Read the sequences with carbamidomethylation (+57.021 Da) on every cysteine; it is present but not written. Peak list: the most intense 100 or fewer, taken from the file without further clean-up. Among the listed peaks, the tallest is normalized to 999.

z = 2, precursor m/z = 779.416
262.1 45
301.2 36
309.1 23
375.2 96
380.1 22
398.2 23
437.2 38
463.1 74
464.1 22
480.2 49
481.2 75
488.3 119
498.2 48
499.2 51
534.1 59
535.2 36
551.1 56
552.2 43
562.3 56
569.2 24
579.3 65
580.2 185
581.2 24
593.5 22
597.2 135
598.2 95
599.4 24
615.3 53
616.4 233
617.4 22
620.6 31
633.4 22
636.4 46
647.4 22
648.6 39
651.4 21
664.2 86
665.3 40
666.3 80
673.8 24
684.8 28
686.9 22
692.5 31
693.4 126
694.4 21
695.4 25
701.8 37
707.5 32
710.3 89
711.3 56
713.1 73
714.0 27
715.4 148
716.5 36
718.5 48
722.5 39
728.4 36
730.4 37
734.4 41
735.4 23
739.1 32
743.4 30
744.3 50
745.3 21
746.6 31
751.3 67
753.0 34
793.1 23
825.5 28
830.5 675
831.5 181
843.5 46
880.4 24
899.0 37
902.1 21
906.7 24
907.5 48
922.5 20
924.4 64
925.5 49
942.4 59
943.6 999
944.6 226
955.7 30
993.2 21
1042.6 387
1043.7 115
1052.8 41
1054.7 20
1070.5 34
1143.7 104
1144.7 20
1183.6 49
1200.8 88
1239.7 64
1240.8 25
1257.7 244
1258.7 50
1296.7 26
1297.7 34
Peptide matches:
1. NGEGGTVIDVQILSR: very strong
Modified residues: none; Formula: C65H112N20O24; Theoretical neutral mass: 1556.8158 Da; Matched intensity: 62%; Backbone bonds with an ion: 11 of 14; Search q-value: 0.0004; Taxon: Mesomycoplasma hyopneumoniae; Order not fixed by the main ion series: N1-E3, S14-R15
Peak identities:
| m/z | ion |
|---|---|
| 943.6 | y8 |
| 830.5 | y7 |
| 1042.6 | y9 |
| 1257.7 | y12 |
| 616.4 | y5 |
| 944.6 | y8 13C |
| 831.5 | y7 13C |
| 715.4 | y6 |
| 597.2 | b7-18 |
| 488.3 | y4 |
| 1043.7 | y9 13C |
| 1143.7 | y10 |
| 375.2 | y3 |
| 710.3 | b8-18 |
| 1200.8 | y11 |
| 924.4 | b10-18 |
| 1239.7 | y12-18 |
| 942.4 | b10 |
| 615.3 | b7 |
| 499.2 | b6-17 |
| 1258.7 | y12 13C |
| 498.2 | b6-18 |
| 843.5 | b9 |
| 262.1 | y2 |
| 301.2 | b3 |
| 728.4 | b8 |
| 716.5 | y6 13C |
| 1070.5 | b11 |
| 1296.7 | b13 |
| 1240.8 | y12-18 13C |
| 398.2 | b5-17 |
| 617.4 | y5 13C |
| 1144.7 | y10 13C |

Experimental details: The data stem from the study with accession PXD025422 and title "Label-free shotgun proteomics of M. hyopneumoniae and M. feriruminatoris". Organisms in this study: Mesomycoplasma hyopneumoniae 232 and Mycoplasma feriruminatoris. Recorded for this sample: strain: 232; material: cells; medium: Hayflick medium without glucose with 0.5% sodium pyruvate; time: 48 h growth. The digestion used trypsin. Instrument and fragmentation method: LTQ Orbitrap Velos, CID. Fragment masses are of low resolution, good to about 0.5 m/z.